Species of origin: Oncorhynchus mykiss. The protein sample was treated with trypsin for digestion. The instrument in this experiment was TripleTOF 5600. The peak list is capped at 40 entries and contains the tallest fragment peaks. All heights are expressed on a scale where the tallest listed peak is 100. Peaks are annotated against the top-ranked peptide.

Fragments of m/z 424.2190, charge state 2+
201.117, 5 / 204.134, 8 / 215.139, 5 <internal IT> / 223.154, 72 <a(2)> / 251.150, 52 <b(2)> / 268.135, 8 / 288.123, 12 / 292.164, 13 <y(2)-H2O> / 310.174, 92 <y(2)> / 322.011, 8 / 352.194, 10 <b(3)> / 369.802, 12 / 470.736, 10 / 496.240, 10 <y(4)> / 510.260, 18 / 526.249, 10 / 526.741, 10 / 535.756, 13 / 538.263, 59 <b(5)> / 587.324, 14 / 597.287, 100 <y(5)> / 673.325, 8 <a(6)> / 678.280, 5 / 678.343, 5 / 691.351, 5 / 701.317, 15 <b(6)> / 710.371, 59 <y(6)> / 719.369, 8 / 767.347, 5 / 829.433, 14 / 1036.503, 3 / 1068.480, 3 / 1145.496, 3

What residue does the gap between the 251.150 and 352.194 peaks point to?
The interval measures 101.044 and matches threonine (T), residue mass 101.048.

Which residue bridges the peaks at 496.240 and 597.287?
The gap amounts to 101.047; the matching residue is threonine (T) at residue mass 101.048.

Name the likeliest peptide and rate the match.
{"HITGEYK": 0.99}

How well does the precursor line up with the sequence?
The expected m/z is 424.2191, making the error -0.1 ppm.

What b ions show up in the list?
b2, b3, b5 and b6.

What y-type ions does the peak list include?
y2, y4, y5 and y6.

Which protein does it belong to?
Lysine--tRNA ligase (kars1, A0A8C7W5I1), residues 412 to 418 (not unique: other genes encoding it, 2).